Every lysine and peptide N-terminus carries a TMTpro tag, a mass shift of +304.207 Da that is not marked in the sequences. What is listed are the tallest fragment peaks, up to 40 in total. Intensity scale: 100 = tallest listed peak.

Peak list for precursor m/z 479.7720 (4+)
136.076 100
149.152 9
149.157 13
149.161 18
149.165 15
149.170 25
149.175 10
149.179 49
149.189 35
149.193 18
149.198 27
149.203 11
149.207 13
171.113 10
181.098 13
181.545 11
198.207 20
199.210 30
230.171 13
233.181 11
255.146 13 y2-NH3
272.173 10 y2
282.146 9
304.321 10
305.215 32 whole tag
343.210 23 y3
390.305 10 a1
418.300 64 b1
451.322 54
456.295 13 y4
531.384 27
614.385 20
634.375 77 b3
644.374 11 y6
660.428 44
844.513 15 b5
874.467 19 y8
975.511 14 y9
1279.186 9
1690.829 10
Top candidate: LTDPIPTTETSIAPR
Conf.: firm, 99%
Modifications: only the fixed ones
Chemical formula: C78[13C]7H143N19[15N]2O28
Monoisotopic mass: 1915.0587 Da
Matched intensity: 32%
Bond coverage: 9 of 14
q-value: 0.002
Organism: Mus musculus

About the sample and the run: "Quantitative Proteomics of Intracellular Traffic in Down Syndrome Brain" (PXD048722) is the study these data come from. Sampled organism(s): Mus musculus. The sample: strain: Ts65Dn x B6C3F1 offspring; material: cerebral cortex synaptic fraction; extract: Triton-insoluble synaptic fraction. Proteins were subjected to digestion with trypsin. Acquired on Orbitrap Fusion.